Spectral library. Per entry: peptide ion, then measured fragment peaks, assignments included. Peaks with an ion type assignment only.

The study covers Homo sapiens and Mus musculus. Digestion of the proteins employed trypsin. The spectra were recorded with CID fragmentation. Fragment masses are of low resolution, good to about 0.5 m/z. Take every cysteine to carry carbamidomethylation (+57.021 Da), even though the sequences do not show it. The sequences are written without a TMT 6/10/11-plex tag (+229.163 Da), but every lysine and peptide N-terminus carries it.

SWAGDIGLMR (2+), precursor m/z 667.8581
317.2, 73 (b1) | 503.5, 61 (b2) |
589.3, 1000 (y5) | 590.1, 86 (y5 13C) |
658.8, 203 (precursor-H2O++) | 746.3, 855 (b5) |
832.7, 123 (y8) | 916.6, 76 (b7) |
1018.7, 91 (y9) | 1029.7, 73 (b8) |
1160.6, 34 (b9)
How sure: almost certain